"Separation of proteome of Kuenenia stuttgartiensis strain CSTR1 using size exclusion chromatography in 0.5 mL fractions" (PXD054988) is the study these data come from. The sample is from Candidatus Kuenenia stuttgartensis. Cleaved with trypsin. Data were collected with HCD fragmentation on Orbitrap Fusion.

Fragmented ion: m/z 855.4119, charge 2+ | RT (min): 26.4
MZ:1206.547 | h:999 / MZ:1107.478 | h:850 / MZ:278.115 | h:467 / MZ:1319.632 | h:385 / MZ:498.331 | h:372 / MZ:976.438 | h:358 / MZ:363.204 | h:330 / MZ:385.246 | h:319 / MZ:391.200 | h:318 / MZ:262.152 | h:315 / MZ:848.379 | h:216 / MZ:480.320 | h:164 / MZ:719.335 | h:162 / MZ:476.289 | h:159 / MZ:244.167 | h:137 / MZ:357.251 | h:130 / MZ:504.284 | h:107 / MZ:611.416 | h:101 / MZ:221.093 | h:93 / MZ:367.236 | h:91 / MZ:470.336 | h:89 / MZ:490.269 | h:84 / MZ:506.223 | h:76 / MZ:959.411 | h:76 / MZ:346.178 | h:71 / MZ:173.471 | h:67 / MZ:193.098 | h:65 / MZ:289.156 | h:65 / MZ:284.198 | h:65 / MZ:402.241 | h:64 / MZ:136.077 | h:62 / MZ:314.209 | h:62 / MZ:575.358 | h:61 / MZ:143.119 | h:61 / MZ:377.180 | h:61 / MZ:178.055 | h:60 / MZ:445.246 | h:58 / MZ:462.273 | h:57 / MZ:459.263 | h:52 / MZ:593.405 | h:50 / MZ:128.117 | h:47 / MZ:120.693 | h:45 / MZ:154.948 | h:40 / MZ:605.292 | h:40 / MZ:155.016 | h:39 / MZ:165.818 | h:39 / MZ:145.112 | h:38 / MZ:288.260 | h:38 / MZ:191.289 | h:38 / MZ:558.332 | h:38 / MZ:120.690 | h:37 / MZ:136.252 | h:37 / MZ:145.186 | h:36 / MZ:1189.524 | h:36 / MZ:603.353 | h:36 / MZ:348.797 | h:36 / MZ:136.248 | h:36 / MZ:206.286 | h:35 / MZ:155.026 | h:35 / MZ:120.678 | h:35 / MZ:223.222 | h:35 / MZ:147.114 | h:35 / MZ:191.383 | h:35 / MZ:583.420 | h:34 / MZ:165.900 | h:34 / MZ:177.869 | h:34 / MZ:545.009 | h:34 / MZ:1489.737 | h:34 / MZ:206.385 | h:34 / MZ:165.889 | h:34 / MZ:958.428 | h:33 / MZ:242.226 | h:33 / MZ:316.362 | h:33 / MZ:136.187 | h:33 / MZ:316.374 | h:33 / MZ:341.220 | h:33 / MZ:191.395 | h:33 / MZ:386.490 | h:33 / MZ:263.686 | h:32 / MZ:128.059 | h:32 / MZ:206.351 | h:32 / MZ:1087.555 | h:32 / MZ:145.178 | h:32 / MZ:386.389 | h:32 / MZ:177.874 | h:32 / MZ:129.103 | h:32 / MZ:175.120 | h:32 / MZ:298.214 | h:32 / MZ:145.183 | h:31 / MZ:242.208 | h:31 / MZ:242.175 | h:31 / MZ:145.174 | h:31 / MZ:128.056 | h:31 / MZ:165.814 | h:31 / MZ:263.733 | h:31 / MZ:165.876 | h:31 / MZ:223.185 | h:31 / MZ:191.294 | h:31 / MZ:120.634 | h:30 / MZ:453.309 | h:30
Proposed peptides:
#1 GYGLIVMQENVEDSR: 0.99
Modified residues: none; Molecular formula: C72H116N20O26S; Calculated mass: 1708.8090 Da; Precursor mass error: +0.1 ppm; Bond coverage: 13 of 14; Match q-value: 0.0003; Protein's organism: Kuenenia stuttgartiensis; Precursor neutral mass: 1708.809 Da; Peptide ends: one end was not made by the enzyme
Peak assignments: imm Y = 136.077, y1 = 175.120, a2 = 193.098, b2 = 221.093, y2 = 262.152, b3 = 278.115, internal GLI = 284.198, a4 = 363.204, y3 = 377.180, b4 = 391.200, a5 = 476.289, b5 = 504.284, y4 = 506.223, a6 = 575.358, b6 = 603.353, y5 = 605.292, y6 = 719.335, y7 = 848.379, y8-H2O = 958.428, y8-NH3 = 959.411, y8 = 976.438, y9 = 1107.478, y10-NH3 = 1189.524, y10 = 1206.547, y11 = 1319.632, y13 = 1489.737